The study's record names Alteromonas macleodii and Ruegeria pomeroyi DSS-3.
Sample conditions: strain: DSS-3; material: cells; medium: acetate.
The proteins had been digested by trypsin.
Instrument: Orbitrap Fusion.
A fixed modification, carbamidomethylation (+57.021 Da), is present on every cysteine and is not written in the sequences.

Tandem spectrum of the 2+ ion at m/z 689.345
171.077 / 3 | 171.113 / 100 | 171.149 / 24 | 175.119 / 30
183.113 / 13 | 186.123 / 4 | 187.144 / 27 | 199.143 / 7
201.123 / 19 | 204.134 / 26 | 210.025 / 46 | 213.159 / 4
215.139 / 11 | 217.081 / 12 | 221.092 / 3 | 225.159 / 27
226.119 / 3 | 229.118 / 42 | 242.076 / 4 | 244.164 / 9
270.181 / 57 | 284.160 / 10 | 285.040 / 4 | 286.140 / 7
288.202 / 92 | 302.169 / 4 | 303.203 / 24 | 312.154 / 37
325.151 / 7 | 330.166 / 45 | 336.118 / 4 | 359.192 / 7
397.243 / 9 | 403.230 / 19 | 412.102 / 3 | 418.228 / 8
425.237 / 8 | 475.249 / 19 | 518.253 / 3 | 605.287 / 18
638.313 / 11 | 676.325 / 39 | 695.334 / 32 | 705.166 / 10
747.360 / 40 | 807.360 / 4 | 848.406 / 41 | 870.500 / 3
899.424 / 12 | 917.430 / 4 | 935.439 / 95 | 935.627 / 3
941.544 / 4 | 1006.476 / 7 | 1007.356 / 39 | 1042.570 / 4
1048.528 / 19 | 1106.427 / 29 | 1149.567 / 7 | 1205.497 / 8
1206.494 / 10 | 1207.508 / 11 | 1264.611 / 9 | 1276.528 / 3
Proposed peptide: LDTLSTAASDDIR (very strong)
Molecular formula: C56H96N16O24 | Monoisotopic mass: 1376.6783 Da | Share of listed intensity explained: 50% | Backbone bonds with an ion: 12 of 12 | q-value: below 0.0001 | Protein match: histidine kinase (SPO0163, Q5LWV8) | Protein positions: 28-40
Fragment assignments: 935.439 y9; 288.202 y2; 330.166 b3; 229.118 b2; 848.406 y8; 747.360 y7; 676.325 y6; 312.154 b3-H2O; 175.119 y1; 187.144 internal TL-CO; 1048.528 y10; 403.230 y3; 201.123 a2; 605.287 y5; 217.081 internal DT; 215.139 internal TL; 1264.611 y12; 425.237 b4-H2O; 1149.567 y11; 917.430 y9-H2O; 302.169 a3; 518.253 y4